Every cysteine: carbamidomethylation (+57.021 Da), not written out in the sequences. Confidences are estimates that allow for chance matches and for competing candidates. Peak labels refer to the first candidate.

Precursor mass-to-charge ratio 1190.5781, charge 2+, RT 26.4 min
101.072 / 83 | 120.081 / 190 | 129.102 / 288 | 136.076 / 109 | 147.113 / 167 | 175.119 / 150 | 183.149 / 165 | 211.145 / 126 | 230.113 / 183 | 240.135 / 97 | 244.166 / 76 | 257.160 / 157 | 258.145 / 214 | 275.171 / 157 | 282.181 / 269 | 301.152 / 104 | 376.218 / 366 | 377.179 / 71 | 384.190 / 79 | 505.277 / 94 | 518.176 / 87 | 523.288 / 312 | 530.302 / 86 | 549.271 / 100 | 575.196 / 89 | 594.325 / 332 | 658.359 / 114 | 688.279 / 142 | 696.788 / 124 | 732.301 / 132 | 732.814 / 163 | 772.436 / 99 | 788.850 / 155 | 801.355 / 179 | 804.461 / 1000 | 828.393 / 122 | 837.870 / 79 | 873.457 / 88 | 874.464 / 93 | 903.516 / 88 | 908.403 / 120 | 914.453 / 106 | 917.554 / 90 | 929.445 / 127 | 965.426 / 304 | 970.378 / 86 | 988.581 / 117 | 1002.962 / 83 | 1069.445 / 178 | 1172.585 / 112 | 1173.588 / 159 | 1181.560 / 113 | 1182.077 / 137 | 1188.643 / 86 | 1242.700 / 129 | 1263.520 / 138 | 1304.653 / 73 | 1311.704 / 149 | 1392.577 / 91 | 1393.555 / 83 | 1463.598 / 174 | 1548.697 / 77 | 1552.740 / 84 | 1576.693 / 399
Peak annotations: 147.113 is y1 +K, 275.171 is y2 +Q, 376.218 is y3 +T, 523.288 is y4 +F, 594.325 is y5 +A, 804.461 is y7 +PL, 917.554 is y8 +L, 988.581 is y9 +A, 1311.704 is y12 +GHE, 970.378 is b8, 1069.445 is b9 +V, 1263.520 is b11 +GH, 1392.577 is b12 +E, 696.788 is b12(2+), 1463.598 is b13 +A, 732.301 is b13(2+), 1576.693 is b14 +L, 788.850 is b14(2+), 929.445 is b17(2+) +PLA, 1002.962 is b18(2+) +F, 129.102 is y1-18, 257.160 is y2-18, 258.145 is y2-17, 505.277 is y4-18, 688.279 is b12-17(2+), 1548.697 is a14, 1181.560 is precursor-18(2+), 1182.077 is precursor-17(2+), 183.149 is int. LP-28, 211.145 is int. LP, 230.113 is int. TQ, 282.181 is int. ALP, 377.179 is int. FTQ, 530.302 is int. PLAFT, 658.359 is int. PLAFTQ, 101.072 is imm. Q, 120.081 is imm. F
Proposed sequence: [Carbamyl]-KGDTFSCMVGHEALPLAFTQK - near certain
Modified residues: carbamylation on the N-terminus
Formula: C104H162N28O32S2
Theoretical neutral mass: 2379.1351 Da
Precursor mass error: +2.7 ppm
Bond coverage: 11 of 20
Species: Homo sapiens

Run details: Organism(s): Homo sapiens. The sample: run type: fraction series; material: post-mortem brain tissue; clinical group: dementia; fraction: ERLIC fraction 04. Digestion: trypsin. Which fragmentation method? HCD.